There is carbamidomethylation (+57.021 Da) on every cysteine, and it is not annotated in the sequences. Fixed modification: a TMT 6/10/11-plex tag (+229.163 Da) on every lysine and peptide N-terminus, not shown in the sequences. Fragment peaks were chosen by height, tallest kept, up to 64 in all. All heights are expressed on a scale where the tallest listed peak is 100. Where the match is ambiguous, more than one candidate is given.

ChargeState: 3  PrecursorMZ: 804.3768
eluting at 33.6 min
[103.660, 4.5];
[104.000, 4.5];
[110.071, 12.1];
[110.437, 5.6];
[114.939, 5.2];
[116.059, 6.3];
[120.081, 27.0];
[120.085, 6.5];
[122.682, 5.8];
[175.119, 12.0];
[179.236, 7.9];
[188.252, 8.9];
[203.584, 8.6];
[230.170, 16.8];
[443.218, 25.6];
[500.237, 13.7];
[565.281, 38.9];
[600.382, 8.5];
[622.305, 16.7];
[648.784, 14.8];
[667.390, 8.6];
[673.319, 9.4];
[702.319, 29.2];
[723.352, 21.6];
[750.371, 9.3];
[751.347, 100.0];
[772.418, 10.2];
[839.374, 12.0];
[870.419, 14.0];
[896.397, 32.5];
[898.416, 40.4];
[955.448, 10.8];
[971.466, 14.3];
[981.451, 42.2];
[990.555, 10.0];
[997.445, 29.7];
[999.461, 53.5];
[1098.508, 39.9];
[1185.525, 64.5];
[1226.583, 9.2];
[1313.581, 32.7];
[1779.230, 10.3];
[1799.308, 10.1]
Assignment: YGDGEFTVQSTTGHCVHMR
How sure: high, 99%
PTMs: only the fixed ones
Formula: C99[13C]4H156N29[15N]O33S2
Calculated monoisotopic mass: 2410.0997 Da
Error: +3.7 ppm
Explained intensity: 71%
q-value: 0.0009
Taxon: Felis catus
Measured neutral mass: 2410.109 Da
Order not fixed by the main ion series: Y1-D3, S10-T11, C15-V16, H17-M18
Annotated peaks: 175.119 = y(1), 443.218 = y(3), 702.319 = y(5), 839.374 = y(6), 896.397 = y(7), 997.445 = y(8), 1185.525 = y(10), 1313.581 = y(11), 565.281 = b(3), 622.305 = b(4), 751.347 = b(5), 898.416 = b(6), 999.461 = b(7), 1226.583 = b(9), 648.784 = y(11)-NH3^2, 723.352 = a(5), 870.419 = a(6), 971.466 = a(7), 110.071 = H immonium, 120.081 = F immonium, 230.170 = intact tag

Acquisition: Taxonomy: Felis catus. Sample conditions: material: kidney medulla. Digest: trypsin. Measurements were performed with Orbitrap Fusion Lumos as the instrument.